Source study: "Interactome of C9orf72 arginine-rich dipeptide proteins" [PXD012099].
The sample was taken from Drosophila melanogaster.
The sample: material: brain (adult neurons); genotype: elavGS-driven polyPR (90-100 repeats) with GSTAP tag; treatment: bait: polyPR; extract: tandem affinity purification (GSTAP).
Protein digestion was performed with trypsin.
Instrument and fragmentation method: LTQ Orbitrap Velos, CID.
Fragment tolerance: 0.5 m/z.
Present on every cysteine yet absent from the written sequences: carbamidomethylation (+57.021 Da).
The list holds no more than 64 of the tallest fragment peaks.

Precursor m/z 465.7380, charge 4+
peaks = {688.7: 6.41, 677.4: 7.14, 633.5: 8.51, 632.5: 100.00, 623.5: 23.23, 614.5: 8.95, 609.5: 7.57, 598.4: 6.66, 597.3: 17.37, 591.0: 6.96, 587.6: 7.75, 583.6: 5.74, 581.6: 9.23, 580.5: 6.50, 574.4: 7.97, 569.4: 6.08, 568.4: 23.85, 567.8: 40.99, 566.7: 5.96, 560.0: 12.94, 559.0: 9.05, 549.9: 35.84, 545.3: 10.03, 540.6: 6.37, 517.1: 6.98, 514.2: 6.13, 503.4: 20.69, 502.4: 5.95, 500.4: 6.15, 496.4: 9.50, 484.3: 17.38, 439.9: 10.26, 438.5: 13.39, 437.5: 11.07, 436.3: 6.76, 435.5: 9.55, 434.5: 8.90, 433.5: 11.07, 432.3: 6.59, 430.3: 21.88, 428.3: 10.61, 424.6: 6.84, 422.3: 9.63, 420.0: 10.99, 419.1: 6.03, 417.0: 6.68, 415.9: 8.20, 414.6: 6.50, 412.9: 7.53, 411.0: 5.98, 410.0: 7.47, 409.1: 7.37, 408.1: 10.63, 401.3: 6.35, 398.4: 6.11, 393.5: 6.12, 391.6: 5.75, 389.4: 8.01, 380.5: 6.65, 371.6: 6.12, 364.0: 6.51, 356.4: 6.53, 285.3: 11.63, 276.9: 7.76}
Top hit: KVQQIEEDLEKSEER
Posterior probability: 99%
Molecular formula: C77H130N22O31; Calculated monoisotopic mass: 1858.9272 Da; Precursor error: -2.3 ppm; Intensity explained: 30%; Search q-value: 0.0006; Protein's organism: Drosophila melanogaster; Precursor neutral mass: 1858.923 Da; Residues whose order the peaks leave open: K1-Q4, D8-L9, E10-R15
Annotated peaks: y6++ at 389.4 | b7++ at 428.3 | b4 at 484.3 | y8++ at 503.4 | y9++ at 567.8 | b5 at 597.3 | b5 iso1 at 598.4 | y10++ at 632.5